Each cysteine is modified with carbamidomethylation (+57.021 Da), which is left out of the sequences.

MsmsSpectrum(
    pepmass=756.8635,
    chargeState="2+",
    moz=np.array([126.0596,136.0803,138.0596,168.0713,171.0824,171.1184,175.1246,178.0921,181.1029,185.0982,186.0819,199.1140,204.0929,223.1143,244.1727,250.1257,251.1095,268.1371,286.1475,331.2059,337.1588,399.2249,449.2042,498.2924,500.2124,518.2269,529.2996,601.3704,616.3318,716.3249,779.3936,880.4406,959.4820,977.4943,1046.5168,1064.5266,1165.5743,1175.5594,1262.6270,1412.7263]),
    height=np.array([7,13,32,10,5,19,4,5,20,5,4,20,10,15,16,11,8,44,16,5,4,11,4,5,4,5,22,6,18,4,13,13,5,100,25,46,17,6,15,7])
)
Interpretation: YSPTSPTYSPTSPK
ID confidence: high, 99%
Modified residues: none | Chemical formula: C68H101N15O24 | Precursor error: -1.3 ppm | Intensity explained: 48% | Bonds covered: 8 of 13 | From protein: DNA-directed RNA polymerase II subunit RPB1 (POLR2A, P24928) | Order not shown by the fragments: Y1-S2, P10-K14
Peak identities: 449.20 (b4), 518.23 (b5-H2O), 529.30 (y5), 616.33 (y6), 716.32 (b7-H2O), 779.39 (y7), 880.44 (y8), 959.48 (y9-H2O), 977.49 (y9), 1046.52 (y10-H2O), 1064.53 (y10), 1165.57 (y11), 1262.63 (y12)

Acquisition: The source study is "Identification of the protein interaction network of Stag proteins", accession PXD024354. The sample derives from Homo sapiens. Sample details: strain: HCT116 RAD21-mAID-mClover OsTIR1; material: chromatin-bound protein immunoprecipitate. Digestion: trypsin. Instrument = Q Exactive. The software merged each recognised isotope cluster into one peak at charge 1.